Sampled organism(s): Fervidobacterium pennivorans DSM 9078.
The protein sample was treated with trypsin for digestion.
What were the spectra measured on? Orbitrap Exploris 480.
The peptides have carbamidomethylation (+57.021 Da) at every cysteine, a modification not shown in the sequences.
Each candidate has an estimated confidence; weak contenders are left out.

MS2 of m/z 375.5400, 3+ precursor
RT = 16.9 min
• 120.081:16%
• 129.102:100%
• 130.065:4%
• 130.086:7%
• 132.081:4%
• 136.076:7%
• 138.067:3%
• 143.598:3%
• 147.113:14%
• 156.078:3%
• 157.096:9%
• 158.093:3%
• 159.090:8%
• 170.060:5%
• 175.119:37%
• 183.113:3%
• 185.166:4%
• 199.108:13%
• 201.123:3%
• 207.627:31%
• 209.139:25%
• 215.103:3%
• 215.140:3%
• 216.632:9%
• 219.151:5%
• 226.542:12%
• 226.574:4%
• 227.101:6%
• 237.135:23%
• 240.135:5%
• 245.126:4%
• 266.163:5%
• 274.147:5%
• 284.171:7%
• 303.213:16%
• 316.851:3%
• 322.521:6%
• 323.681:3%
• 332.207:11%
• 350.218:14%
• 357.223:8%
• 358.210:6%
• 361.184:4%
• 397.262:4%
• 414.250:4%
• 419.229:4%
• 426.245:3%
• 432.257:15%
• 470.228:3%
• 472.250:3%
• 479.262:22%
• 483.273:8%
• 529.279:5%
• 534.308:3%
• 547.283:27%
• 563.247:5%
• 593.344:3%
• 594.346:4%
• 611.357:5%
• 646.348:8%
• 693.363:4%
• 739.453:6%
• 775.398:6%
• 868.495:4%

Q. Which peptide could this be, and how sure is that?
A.
  HVLEVDEKR: 99%

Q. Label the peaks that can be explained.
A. 143.598 y2-NH3^2; 158.093 y1-NH3; 175.119 y1; 207.627 y3-H2O^2; 209.139 a2; 215.103 VD internal; 216.632 y3^2; 237.135 b2; 240.135 b4^2; 274.147 y4^2; 303.213 y2; 323.681 y5^2; 332.207 b3-H2O; 350.218 b3; 414.250 y3-H2O; 432.257 y3; 479.262 b4; 529.279 y4-H2O; 547.283 y4; 646.348 y5; 693.363 b6; 775.398 y6

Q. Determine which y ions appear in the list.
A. y1, y2, y3, y4, y5 and y6.

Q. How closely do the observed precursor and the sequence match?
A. Referenced to the computed m/z of 375.5401, the error is -0.4 ppm.

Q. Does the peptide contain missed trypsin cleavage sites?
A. The count is 1, after K8.